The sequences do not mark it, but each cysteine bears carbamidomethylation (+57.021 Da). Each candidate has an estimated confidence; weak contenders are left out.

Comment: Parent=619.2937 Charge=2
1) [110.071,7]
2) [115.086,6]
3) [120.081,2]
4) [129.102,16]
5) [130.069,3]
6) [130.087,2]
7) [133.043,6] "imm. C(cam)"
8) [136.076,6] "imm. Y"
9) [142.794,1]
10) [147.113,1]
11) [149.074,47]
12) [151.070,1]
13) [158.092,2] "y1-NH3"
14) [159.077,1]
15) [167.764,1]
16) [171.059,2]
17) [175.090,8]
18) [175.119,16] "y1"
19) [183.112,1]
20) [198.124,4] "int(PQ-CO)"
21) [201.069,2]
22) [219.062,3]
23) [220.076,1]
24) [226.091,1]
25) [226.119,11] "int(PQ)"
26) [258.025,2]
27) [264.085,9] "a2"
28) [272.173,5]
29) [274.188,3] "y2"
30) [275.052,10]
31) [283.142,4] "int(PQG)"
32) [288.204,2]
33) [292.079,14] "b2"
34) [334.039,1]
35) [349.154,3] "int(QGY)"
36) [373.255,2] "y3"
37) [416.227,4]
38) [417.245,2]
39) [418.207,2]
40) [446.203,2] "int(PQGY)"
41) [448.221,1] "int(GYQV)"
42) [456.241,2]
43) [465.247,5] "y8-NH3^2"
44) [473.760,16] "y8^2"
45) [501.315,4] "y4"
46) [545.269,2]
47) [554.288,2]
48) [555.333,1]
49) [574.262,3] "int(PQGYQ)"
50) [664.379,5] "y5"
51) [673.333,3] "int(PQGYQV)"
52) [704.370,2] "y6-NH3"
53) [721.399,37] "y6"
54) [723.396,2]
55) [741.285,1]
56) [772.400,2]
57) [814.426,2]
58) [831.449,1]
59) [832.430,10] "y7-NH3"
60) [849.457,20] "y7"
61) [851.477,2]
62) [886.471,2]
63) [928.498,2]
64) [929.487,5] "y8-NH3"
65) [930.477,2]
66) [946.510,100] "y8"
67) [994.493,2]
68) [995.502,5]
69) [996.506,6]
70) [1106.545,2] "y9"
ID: MCPQGYQVVR
Chance of being right: 0.99
Other candidates: none in contention
PTMs: only the fixed ones; Calculated monoisotopic mass: 1236.5743 Da; Error: -1.2 ppm; Explained intensity: 63%; Cleavages seen: 9 of 9; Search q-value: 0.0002; Specificity: one end was not made by the enzyme; Order not shown by the fragments: none

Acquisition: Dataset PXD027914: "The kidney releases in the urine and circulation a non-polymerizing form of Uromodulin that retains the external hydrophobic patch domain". Source organism: Homo sapiens. The sample: material: urine; method: Orbitrap Exploris 480, FAIMS 3 compensation voltages, 180 min gradient. The protease used was trypsin. Fragmentation was carried out by HCD.